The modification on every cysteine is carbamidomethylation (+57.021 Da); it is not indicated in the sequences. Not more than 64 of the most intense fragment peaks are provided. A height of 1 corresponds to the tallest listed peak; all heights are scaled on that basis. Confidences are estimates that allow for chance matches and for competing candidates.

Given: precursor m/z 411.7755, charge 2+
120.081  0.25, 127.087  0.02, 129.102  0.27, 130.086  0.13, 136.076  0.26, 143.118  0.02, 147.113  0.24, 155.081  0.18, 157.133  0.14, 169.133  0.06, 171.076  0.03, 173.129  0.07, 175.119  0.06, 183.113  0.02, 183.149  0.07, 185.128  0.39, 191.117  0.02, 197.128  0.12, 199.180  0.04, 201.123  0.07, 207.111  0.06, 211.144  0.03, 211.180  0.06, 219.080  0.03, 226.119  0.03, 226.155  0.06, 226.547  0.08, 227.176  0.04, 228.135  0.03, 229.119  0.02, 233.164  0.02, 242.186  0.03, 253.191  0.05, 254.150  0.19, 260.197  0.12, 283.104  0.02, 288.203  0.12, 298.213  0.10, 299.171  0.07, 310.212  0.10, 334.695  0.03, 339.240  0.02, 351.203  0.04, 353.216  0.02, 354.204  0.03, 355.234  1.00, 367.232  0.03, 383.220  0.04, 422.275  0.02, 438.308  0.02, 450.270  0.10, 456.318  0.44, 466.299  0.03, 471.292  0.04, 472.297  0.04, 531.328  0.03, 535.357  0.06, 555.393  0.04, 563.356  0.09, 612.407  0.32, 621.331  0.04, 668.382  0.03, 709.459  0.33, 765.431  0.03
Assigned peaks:
147.113 → y1+
260.197 → y2+
456.318 → y4+
612.407 → y6+
709.459 → y7+
355.234 → y7++
211.144 → b2+
367.232 → b4+
563.356 → b6+
129.102 → y1-H2O+
130.086 → y1-NH3+
242.186 → y2-H2O+
438.308 → y4-H2O+
183.149 → a2+
339.240 → a4+
535.357 → a6+
127.087 → int(PG-CO)
155.081 → int(PG)
169.133 → int(VP-CO)
197.128 → int(VP)
254.150 → int(PGV)
310.212 → int(PVL)
351.203 → int(PGVP)
353.216 → int(GVPV)
450.270 → int(PGVPV)
Plausible peptides:
1) IPGVPVLK (prob. 99%)
Calculated monoisotopic mass: 821.5375 Da
Intensity explained: 61%
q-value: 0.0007
Protein match: Cell division protein FtsZ (ftsZ, H9UAH5)
Position in protein: 17-24
Organism: Fervidobacterium pennivorans
Precursor neutral mass: 821.536 Da

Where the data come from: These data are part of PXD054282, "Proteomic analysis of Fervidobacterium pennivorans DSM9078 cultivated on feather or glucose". Derived from Fervidobacterium pennivorans DSM 9078. Conditions of this sample: strain: DSM 9078; genome: CP003260. enzyme=trypsin. MS instrument: Orbitrap Exploris 480.